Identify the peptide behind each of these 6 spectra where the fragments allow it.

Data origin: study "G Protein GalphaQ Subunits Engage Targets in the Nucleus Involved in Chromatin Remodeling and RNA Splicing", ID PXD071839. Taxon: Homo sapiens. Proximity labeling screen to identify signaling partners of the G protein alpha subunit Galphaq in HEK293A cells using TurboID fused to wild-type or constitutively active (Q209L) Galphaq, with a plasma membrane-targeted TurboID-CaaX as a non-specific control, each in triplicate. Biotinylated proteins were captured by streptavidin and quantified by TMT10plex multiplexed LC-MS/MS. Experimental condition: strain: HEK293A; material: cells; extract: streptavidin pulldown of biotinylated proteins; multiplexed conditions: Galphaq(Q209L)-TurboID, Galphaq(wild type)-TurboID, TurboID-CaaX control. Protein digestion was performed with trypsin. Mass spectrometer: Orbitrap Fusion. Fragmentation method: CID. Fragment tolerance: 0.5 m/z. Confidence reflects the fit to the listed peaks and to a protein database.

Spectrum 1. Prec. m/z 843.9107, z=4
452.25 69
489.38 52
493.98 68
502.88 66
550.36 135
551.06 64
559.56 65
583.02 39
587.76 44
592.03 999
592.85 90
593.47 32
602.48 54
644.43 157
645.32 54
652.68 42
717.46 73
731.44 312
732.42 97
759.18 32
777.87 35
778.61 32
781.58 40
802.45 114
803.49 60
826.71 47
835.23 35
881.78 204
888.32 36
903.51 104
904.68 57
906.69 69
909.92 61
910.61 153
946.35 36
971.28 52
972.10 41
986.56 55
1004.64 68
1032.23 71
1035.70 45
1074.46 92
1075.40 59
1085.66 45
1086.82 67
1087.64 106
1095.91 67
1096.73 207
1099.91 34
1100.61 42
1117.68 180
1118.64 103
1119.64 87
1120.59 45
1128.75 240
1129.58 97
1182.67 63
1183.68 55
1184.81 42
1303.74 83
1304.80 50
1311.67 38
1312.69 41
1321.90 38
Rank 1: (+304.21)-LALDGETLGEEEQEDEQPPWASPSPTSR
ID confidence: 99%
Modified residues: a TMTpro tag on the N-terminus
Error: +5.1 ppm
Backbone bonds with an ion: 14 of 27
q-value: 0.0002
Protein match: Protein scribble homolog (SCRIB, Q14160)
Precursor neutral mass: 3371.614 Da
Annotation: 592.03 (y11(2+)), 731.44 (y7), 1128.75 (y20(2+)), 1117.68 (b8), 644.43 (y6), 802.45 (y8), 903.51 (b6), 1118.64 (b8 isotope), 732.42 (y7 isotope), 1303.74 (b10), 717.46 (b4), 906.69 (y16(2+)), 1004.64 (b7), 1182.67 (y11), 803.49 (y8 isotope), 904.68 (b6 isotope), 986.56 (b7-H2O), 1183.68 (y11 isotope), 602.48 (b3), 645.32 (y6 isotope), 489.38 (b2), 1304.80 (b10 isotope), 1035.70 (y18(2+)), 1085.66 (y10), 777.87 (y14(2+))

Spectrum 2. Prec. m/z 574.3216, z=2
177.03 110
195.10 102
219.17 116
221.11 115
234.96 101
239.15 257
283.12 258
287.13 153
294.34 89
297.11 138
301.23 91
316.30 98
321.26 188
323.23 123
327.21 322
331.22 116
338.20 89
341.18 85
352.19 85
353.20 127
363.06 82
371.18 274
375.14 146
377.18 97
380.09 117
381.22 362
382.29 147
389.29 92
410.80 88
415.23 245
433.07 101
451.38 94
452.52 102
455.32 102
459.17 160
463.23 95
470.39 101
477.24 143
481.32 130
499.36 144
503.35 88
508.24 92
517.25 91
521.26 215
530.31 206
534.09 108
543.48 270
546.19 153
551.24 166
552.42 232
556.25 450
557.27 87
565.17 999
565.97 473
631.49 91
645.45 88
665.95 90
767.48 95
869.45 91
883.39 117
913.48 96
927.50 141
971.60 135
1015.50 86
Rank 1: unknown
Precursor neutral mass: 1146.629 Da

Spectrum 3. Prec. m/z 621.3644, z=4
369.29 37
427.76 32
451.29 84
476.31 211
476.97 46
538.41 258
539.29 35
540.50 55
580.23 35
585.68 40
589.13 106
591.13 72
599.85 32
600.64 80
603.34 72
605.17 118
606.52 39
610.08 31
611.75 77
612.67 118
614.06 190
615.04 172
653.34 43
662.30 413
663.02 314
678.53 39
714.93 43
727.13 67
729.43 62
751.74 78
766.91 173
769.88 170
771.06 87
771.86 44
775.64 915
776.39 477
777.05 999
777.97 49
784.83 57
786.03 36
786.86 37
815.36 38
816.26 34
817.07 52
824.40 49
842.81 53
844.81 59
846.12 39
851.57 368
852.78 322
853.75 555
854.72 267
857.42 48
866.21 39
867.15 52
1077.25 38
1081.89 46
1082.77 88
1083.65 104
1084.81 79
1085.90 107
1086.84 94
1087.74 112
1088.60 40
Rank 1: not identified
Precursor neutral mass: 2481.428 Da

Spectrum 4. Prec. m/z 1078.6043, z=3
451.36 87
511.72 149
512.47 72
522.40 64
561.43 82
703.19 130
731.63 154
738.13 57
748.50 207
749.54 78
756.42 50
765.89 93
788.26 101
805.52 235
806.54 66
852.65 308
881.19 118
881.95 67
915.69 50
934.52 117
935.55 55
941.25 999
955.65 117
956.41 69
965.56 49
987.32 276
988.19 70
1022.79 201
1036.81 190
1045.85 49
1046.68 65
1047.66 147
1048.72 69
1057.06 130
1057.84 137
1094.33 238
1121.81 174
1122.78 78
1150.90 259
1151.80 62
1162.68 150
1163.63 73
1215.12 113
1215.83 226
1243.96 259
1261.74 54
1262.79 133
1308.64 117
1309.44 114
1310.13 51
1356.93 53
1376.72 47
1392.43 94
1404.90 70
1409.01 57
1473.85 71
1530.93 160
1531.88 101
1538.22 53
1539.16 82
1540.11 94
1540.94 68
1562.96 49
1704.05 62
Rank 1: no peptide assigned
Precursor neutral mass: 3232.791 Da

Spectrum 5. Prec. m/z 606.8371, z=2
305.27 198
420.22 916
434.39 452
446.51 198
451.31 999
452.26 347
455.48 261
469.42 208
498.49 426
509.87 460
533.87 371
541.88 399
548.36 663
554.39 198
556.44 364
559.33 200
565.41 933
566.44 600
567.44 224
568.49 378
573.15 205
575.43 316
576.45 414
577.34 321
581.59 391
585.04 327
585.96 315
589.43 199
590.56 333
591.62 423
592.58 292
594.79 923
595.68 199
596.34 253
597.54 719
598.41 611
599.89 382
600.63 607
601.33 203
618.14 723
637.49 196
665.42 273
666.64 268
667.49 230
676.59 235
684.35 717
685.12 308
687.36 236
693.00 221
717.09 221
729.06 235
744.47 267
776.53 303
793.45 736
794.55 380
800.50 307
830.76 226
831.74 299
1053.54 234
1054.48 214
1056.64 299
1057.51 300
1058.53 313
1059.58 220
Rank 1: (+304.21)-DQPVFFR
ID confidence: 45%
Alternative assignments: anything else (confidence 55%)
Precursor neutral mass: 1211.660 Da
Annotation: 451.31 (y3-H2O), 420.22 (b1), 793.45 (y6), 548.36 (b2), 794.55 (y6 isotope), 568.49 (y4), 452.26 (y3-H2O isotope), 665.42 (y5), 744.47 (b4), 469.42 (y3), 305.27 (y2-NH3)

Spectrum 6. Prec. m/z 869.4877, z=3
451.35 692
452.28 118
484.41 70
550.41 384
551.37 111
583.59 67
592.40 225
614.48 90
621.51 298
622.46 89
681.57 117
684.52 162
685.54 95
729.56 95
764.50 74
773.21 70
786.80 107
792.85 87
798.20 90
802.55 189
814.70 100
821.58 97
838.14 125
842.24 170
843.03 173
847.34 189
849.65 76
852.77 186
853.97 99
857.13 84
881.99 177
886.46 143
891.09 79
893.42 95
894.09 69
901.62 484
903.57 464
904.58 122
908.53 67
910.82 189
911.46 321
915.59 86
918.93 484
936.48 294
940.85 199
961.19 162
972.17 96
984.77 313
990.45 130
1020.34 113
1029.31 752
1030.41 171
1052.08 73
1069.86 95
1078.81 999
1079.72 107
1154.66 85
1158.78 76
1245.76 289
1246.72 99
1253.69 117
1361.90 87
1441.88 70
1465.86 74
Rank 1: (+304.21)-ESAPLTPSSAPVSQESLAVK(+304.21)
ID confidence: 98%
Modified residues: a TMTpro tag on the N-terminus and a TMTpro tag on K20
Error: -1.8 ppm
Backbone bonds with an ion: 9 of 19
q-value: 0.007
Protein match: DmX-like protein 1 (DMXL1, Q9Y485)
Precursor neutral mass: 2605.441 Da
Annotation: 1078.81 (y7 or b19(2+)), 1029.31 (b18(2+)), 451.35 (y1), 903.57 (b6), 550.41 (y2), 984.77 (b17-H2O(2+)), 621.51 (y3), 1245.76 (b10), 592.40 (b3), 802.55 (b5), 852.77 (y14(2+)), 904.58 (b6 isotope), 452.28 (y1 isotope), 681.57 (y10(2+)), 1020.34 (b18-H2O(2+)), 551.37 (y2 isotope), 1246.72 (b10 isotope), 821.58 (y5), 1069.86 (b19-H2O(2+)), 614.48 (b10-H2O(2+)), 622.46 (y3 isotope), 1361.90 (y10), 1441.88 (b12), 583.59 (y8(2+))